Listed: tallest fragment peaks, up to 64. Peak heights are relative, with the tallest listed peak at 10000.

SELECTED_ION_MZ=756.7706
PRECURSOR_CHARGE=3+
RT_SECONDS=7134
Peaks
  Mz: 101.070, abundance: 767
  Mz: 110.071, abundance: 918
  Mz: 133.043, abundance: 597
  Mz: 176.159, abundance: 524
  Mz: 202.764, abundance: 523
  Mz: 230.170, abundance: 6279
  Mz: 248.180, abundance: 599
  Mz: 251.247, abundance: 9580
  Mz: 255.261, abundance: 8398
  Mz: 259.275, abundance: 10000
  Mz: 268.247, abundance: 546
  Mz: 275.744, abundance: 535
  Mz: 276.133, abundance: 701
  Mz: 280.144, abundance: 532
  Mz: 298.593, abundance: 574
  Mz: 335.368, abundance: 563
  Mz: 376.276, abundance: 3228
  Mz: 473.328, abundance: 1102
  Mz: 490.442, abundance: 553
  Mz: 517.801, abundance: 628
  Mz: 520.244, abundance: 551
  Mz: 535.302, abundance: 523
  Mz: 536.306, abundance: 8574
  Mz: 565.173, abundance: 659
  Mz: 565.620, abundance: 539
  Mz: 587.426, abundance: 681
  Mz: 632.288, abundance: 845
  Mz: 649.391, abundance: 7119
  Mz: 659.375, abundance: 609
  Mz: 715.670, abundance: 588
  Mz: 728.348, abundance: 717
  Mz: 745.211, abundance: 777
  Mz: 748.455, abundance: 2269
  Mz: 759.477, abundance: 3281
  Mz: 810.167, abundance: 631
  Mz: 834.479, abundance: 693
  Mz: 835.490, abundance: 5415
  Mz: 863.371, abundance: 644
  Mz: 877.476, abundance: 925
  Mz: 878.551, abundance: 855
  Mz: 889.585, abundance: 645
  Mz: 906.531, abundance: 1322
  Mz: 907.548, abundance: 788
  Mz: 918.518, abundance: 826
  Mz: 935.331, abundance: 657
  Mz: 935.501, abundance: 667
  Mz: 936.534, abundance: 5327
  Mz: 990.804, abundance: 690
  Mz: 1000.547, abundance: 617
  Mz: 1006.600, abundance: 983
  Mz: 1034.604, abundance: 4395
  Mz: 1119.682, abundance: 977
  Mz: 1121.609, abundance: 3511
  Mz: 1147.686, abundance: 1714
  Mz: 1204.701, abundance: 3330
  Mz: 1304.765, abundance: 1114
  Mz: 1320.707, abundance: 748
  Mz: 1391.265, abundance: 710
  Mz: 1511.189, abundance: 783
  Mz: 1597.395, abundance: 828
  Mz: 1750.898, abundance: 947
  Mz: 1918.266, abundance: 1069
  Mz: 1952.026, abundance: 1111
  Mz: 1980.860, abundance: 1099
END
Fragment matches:
ion	m/z
y1	376.276
y2	536.306
y3	649.391
y4	748.455
y5	835.490
y6	936.534
y8	1121.609
b1	587.426
b3	759.477
b4	906.531
b5	1034.604
b5^2+	517.801
b6	1147.686
b7	1204.701
y6-H2O	918.518
a4	878.551
a5	1006.600
int(FQ)	276.133
imm(Q)	101.070
imm(C(cam))	133.043
whole tag	230.170
Likeliest peptide: [TMT6plex]-K[TMT6plex]GDFQLGQTSVIC[Carbamidomethyl]K[TMT6plex] [near certain, 99%]
Modifications: a TMT 6/10/11-plex tag on the N-terminus, a TMT 6/10/11-plex tag on K1, carbamidomethylation on C13 and a TMT 6/10/11-plex tag on K14
Calculated mass: 2267.2916 Da
Error: -0.7 ppm
Explained intensity: 52%
Backbone bonds with an ion: 12 of 13
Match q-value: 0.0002
Protein: Glutathione S-transferase (MGAL_10B047883, A0A8B6CJJ3)
Position in protein: 78-91
Neutral mass: 2267.290 Da
Order not fixed by the main ion series: G2-D3

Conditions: Sample origin: Mytilus galloprovincialis. Experimental condition: run type: fraction series; material: gills; mixed conditions: control, solvent control (acetone) and TDCPP 10 µg/L at 7 and 28 days; extract: high pH reversed-phase peptide fraction; fraction: fraction 7. Protease for the digest: trypsin. Tandem mass spectra were obtained on LTQ Orbitrap Elite.